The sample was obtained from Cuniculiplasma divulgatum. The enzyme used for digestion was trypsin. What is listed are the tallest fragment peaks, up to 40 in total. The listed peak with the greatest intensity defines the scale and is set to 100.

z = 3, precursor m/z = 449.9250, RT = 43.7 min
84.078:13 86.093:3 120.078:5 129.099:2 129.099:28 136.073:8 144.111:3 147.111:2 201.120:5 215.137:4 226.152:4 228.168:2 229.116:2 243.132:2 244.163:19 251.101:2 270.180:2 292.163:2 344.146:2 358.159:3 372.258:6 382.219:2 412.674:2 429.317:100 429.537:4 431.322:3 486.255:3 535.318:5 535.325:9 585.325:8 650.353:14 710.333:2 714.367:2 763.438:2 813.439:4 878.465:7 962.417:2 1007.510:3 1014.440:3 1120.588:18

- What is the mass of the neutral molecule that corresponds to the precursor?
  Multiplying (m/z − 1.00728) by 3 gives a neutral mass of 1346.753 Da.

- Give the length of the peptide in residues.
  Residue count: 11.

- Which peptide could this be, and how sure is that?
  - VKLEDLDYKPK (confidence 0.99)

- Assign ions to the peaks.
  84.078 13 ?
86.093 3 ?
120.078 5 ?
129.099 2 ?
129.099 28 ?
136.073 8 imm(Y)
144.111 3 ?
147.111 2 y1+
201.120 5 ?
215.137 4 ?
226.152 4 ?
228.168 2 b2+
229.116 2 ?
243.132 2 ?
244.163 19 y2+
251.101 2 ?
270.180 2 ?
292.163 2 ?
344.146 2 int DLD
358.159 3 int LED
372.258 6 y3+
382.219 2 y6++
412.674 2 ?
429.317 100 ?
429.537 4 ?
431.322 3 ?
486.255 3 int KLED
535.318 5 ?
535.325 9 y4+
585.325 8 b5+
650.353 14 y5+
710.333 2 ?
714.367 2 ?
763.438 2 y6+
813.439 4 b7+
878.465 7 y7+
962.417 2 ?
1007.510 3 y8+
1014.440 3 ?
1120.588 18 y9+

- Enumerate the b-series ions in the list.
  b2, b5 and b7.

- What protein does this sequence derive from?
  Zinc-containing ferredoxin (CPM_0273, A0A1N5SNY9), residues 2 to 12.